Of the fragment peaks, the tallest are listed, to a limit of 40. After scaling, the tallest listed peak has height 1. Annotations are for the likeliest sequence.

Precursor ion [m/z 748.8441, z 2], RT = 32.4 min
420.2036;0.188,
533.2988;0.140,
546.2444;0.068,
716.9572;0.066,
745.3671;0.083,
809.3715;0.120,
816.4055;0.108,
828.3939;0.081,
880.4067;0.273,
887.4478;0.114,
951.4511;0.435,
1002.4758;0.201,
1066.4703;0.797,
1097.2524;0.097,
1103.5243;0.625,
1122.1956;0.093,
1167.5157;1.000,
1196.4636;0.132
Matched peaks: 420.2036 = y4, 533.2988 = y5, 546.2444 = b5, 745.3671 = y7-64, 809.3715 = y7, 816.4055 = y8-64, 880.4067 = y8, 887.4478 = y9-64, 951.4511 = y9, 1002.4758 = y10-64, 1066.4703 = y10, 1103.5243 = y11-64, 1167.5157 = y11
Call: TDITDAAM(ox)ELGSEK
Conf.: almost certain, 99%
Modifications: oxidation on M8
Cleavages seen: 7 of 13
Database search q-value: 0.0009
From protein: Nucleoid-associated protein At4g30620, chloroplastic (At4g30620, Q9M098)
Measured neutral mass: 1495.674 Da
Residues whose order the peaks leave open: T1-I3, M8-E9, G11-K14

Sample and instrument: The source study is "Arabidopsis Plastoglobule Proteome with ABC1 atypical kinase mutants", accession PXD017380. The analysed material came from Arabidopsis thaliana. Conditions of this sample: strain: Col-0; time: 2.5 weeks growth; medium: soil, 16 hour photoperiod. Peptides were generated by digestion with trypsin. Spectra from Q Exactive.